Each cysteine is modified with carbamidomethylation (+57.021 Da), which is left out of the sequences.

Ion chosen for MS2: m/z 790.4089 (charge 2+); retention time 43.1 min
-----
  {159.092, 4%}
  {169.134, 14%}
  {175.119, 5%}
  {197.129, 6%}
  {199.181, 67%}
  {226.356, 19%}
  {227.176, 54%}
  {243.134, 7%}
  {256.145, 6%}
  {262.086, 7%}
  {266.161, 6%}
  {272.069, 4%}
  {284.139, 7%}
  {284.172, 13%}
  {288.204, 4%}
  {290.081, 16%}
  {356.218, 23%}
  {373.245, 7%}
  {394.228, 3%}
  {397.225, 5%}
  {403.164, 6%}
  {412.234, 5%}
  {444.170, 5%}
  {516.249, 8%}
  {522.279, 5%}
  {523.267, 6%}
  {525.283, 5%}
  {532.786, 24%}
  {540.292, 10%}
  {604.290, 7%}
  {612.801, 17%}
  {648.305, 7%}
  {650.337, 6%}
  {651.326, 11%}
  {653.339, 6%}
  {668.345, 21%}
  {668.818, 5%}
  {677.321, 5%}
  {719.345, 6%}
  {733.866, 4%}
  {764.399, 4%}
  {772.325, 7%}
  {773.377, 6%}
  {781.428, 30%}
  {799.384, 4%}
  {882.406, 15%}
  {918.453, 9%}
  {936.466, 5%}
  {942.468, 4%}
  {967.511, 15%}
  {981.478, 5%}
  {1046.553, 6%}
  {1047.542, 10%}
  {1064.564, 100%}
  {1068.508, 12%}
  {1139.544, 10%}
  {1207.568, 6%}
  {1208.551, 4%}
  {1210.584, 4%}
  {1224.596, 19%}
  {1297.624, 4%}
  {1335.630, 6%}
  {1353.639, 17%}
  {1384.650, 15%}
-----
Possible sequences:
1. LLECPWLQQQHK (confident, 99%)
PTMs: only the fixed ones
Formula: C71H110N20O19S
Cleavages seen: 10 of 11
Protein: Inositol 1,4,5-trisphosphate-gated calcium channel ITPR3 (ITPR3, Q14573)
Residues: 1508-1519
Species: Homo sapiens
Fragment annotation: 159.09 -> immonium W; 199.18 -> a2; 227.18 -> b2; 243.13 -> internal-LE; 256.15 -> internal-PW-CO; 262.09 -> internal-EC-CO; 266.16 -> y2-H2O; 272.07 -> internal-EC-H2O; 284.14 -> internal-PW; 284.17 -> y2; 290.08 -> internal-EC; 356.22 -> b3; 397.23 -> internal-PWL; 403.16 -> internal-LEC; 412.23 -> y3; 444.17 -> internal-CPW; 516.25 -> b4; 522.28 -> y4-H2O; 523.27 -> y4-NH3; 525.28 -> internal-PWLQ; 532.79 -> y8²⁺; 540.29 -> y4; 604.29 -> y9-NH3²⁺; 612.80 -> y9²⁺; 651.33 -> y5-NH3; 653.34 -> internal-PWLQQ; 668.35 -> y5; 677.32 -> y10²⁺; 733.87 -> y11²⁺; 764.40 -> y6-NH3; 781.43 -> y6; 799.38 -> b6; 967.51 -> y7; 1047.54 -> y8-NH3; 1064.56 -> y8; 1207.57 -> y9-NH3; 1224.60 -> y9; 1335.63 -> y10-H2O; 1353.64 -> y10

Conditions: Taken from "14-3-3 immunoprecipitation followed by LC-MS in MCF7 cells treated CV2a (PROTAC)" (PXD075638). Material from Homo sapiens was analysed. Conditions of this sample: strain: MCF7; material: cells; extract: pan-14-3-3 immunoprecipitation. The protein sample was treated with trypsin for digestion. Tandem mass spectra were obtained on Orbitrap Exploris 480 by means of HCD fragmentation.